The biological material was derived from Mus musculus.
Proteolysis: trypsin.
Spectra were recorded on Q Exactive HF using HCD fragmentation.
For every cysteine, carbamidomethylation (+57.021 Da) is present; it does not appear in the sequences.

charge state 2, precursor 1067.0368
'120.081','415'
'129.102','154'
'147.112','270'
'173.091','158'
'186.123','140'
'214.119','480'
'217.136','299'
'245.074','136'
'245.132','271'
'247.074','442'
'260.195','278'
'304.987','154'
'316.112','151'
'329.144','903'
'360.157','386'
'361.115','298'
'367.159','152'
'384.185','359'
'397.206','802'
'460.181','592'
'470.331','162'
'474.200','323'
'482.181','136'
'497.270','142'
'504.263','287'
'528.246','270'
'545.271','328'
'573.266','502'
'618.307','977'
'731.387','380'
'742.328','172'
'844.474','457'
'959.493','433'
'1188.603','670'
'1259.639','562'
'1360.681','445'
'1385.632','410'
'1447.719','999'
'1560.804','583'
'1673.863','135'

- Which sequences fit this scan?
  GGVDMLLSTATQDLINDELK
Estimated confidence: 99%

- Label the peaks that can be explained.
  147.112 -> y(1); 260.195 -> y(2); 504.263 -> y(4); 618.307 -> y(5); 731.387 -> y(6); 844.474 -> y(7); 959.493 -> y(8); 1188.603 -> y(10); 1259.639 -> y(11); 1360.681 -> y(12); 1447.719 -> y(13); 1560.804 -> y(14); 1673.863 -> y(15); 214.119 -> b(3); 329.144 -> b(4); 460.181 -> b(5); 573.266 -> b(6); 129.102 -> y(1)-H2O; 1385.632 -> b(14)-NH3; 186.123 -> a(3); 545.271 -> a(6); 173.091 -> TA internal; 217.136 -> ML-CO internal; 245.074 -> DE internal; 245.132 -> ML internal; 247.074 -> DM internal; 360.157 -> DML internal